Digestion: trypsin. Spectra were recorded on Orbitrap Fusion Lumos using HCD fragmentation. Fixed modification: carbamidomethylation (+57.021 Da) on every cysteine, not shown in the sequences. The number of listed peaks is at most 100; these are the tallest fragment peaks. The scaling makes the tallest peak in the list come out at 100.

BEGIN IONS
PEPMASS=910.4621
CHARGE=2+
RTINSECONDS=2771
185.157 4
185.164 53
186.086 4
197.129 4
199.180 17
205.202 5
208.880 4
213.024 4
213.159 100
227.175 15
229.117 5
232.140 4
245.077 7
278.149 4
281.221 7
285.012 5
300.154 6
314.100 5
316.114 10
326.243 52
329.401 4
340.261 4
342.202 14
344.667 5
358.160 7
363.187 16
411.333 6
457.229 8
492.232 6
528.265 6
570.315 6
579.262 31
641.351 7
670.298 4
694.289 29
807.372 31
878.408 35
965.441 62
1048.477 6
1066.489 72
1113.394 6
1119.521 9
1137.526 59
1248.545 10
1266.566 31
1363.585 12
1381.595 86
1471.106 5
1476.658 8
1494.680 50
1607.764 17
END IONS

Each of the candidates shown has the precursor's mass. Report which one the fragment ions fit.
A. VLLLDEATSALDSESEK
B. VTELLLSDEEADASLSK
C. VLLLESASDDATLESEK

A

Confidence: firm
Marked peaks:
363.187,y3 +SEK
492.232,y4 +E
579.262,y5 +S
694.289,y6 +D
807.372,y7 +L
878.408,y8 +A
965.441,y9 +S
1066.489,y10 +T
1137.526,y11 +A
1266.566,y12 +E
1381.595,y13 +D
1494.680,y14 +L
1607.764,y15 +L
213.159,b2 +VL
326.243,b3 +L
1048.477,y10-H2O
1119.521,y11-H2O
1363.585,y13-H2O
1476.658,y14-H2O
185.164,a2
199.180,int LL-CO
227.175,int LL
229.117,int LD
245.077,int DE
300.154,int ALD
316.114,int DEA
340.261,int LLL
342.202,int LLD
358.160,int LDE